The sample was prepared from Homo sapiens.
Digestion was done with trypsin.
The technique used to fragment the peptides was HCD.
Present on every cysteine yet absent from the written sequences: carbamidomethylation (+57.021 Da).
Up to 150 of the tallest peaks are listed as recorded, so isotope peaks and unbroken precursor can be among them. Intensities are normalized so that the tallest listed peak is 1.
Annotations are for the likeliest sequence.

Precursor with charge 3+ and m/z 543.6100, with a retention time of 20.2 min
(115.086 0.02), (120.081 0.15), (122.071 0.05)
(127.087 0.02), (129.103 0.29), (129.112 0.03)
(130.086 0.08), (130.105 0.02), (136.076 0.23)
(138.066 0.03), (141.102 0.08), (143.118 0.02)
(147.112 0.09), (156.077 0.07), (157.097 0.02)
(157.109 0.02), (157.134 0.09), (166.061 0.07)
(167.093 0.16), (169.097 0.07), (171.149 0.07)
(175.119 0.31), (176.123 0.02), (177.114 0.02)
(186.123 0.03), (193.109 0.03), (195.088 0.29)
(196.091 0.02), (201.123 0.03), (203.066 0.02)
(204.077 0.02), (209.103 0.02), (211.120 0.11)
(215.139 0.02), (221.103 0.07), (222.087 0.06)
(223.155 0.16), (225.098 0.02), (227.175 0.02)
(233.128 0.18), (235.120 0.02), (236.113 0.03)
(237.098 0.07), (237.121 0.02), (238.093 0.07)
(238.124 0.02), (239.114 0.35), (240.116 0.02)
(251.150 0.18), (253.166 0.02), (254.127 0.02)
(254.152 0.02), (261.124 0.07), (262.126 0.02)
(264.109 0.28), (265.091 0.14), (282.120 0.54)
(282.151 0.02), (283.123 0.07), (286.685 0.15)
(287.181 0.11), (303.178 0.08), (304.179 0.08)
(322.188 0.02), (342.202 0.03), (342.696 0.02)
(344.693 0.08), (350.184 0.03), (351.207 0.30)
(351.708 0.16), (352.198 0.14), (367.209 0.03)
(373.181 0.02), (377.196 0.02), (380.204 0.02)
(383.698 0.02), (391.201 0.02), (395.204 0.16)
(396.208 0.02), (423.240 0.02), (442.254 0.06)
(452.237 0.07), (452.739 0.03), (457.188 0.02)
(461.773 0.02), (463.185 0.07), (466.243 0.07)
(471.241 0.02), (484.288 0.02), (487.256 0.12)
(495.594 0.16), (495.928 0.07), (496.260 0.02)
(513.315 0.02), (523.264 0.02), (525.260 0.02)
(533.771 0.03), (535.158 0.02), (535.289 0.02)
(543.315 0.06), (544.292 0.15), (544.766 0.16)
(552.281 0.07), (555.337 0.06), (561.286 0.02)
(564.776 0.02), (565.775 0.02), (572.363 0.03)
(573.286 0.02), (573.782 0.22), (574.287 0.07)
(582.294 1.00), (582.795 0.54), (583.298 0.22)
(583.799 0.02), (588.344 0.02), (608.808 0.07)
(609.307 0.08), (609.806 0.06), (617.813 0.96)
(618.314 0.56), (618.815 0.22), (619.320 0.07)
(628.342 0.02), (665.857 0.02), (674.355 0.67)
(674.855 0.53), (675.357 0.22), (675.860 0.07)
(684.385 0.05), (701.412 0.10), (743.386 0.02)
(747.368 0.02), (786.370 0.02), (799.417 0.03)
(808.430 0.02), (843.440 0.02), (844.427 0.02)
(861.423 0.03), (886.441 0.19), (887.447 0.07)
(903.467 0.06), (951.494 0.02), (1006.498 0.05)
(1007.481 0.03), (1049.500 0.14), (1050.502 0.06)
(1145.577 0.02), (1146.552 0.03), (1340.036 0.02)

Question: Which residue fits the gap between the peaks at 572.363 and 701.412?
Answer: For a gap of 129.049, the match is glutamate (E), with residue mass 129.043.

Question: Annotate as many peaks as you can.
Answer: 175.119 y1+ +R | 303.178 y2+ +Q | 572.363 y4+ +LR | 286.685 y4++ | 701.412 y5+ +E | 351.207 y5++ | 903.467 y7+ +SD | 452.237 y7++ | 533.771 y8++ +Y | 582.294 y9++ +P | 617.813 y10++ +A | 674.355 y11++ +L | 495.594 y12+++ +H | 282.120 b2+ +[+43.0058]-TH | 395.204 b3+ +L | 466.243 b4+ +A | 282.151 b5++ +P | 157.109 y1-H2O+ | 442.254 y3-NH3+ | 555.337 y4-NH3+ | 684.385 y5-NH3+ | 342.202 y5-H2O++ | 342.696 y5-NH3++ | 886.441 y7-NH3+ | 1049.500 y8-NH3+ | 525.260 y8-NH3++ | 1145.577 y9-H2O+ | 1146.552 y9-NH3+ | 573.286 y9-H2O++ | 573.782 y9-NH3++ | 608.808 y10-H2O++ | 264.109 b2-H2O+ | 377.196 b3-H2O+ | 254.127 a2+ | 367.209 a3+ | 141.102 int(AP-CO) | 169.097 int(AP) | 203.066 int(SD) | 223.155 int(HL-CO) | 233.128 int(PY-CO) | 251.150 int(HL) | 261.124 int(PY) | 322.188 int(HLA) | 463.185 int(PYSD) | 136.076 Y immonium | 176.123 y1+ isotope | 262.126 int(PY) isotope | 283.123 b2+ isotope | 351.708 y5++ isotope | 396.208 b3+ isotope | 452.739 y7++ isotope | 495.928 y12+++ isotope | 496.260 y12+++ 2nd isotope | 574.287 y9-NH3++ isotope | 582.795 y9++ isotope | 583.298 y9++ 2nd isotope | 583.799 y9++ 3rd isotope | 609.307 y10-H2O++ isotope | 609.806 y10-H2O++ 2nd isotope | 618.314 y10++ isotope | 618.815 y10++ 2nd isotope | 619.320 y10++ 3rd isotope | 674.855 y11++ isotope | 675.357 y11++ 2nd isotope | 675.860 y11++ 3rd isotope | 887.447 y7-NH3+ isotope | 1050.502 y8-NH3+ isotope

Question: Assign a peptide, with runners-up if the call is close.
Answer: [+43.0058]-THLAPYSDELRQR
Conf.: near certain